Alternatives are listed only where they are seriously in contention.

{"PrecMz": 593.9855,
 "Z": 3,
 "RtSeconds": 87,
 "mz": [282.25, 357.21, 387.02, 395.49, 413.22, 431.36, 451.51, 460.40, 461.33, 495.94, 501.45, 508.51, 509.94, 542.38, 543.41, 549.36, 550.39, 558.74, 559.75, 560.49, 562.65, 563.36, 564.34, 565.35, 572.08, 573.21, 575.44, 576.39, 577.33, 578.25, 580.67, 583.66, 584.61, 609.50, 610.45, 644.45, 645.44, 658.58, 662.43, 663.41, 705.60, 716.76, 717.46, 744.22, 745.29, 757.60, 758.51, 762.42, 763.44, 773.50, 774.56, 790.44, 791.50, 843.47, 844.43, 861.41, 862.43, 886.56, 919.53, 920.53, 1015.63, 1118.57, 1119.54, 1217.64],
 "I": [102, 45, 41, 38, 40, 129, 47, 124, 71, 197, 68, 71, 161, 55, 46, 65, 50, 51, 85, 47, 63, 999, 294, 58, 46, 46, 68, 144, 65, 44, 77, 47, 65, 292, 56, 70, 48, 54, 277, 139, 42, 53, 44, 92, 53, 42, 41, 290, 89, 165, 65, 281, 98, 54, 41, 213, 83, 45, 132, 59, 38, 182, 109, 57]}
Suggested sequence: YALLDSVVEQVPATFK
Match probability: 99%
Not ruled out: n/a
PTMs: none
Elemental formula: C83H130N18O25
Intensity explained: 71%
Bonds covered: 7 of 15
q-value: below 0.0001
Measured neutral mass: 1778.935 Da
Residues the ladder does not order: Y1-D5, S6-V7, P12-T14, F15-K16
Explained peaks: y5^2+ (282.25), b8^2+ (431.36), y8^2+ (460.40), b9^2+ (495.94), y9^2+ (509.94), b10^2+ or y10^2+ (559.75), y5 (563.36), y5 M+1 (564.34), b5 (576.39), b5 M+1 (577.33), b11^2+ (609.50), y6-18 (644.45), y6 (662.43), b14^2+ (744.22), b7 (762.42), b7 M+1 (763.44), y14^2+ or y7-17 (773.50), y7 (790.44), y7 M+1 (791.50), b8-18 (843.47), b8 (861.41), b8 M+1 (862.43), y8 (919.53), y8 M+1 (920.53), b10 (1118.57), b10 M+1 (1119.54), b11 (1217.64)

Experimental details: enzyme=trypsin. Instrument for these spectra: LTQ Orbitrap Velos. Low-resolution MS/MS; allow 0.5 m/z on fragment masses.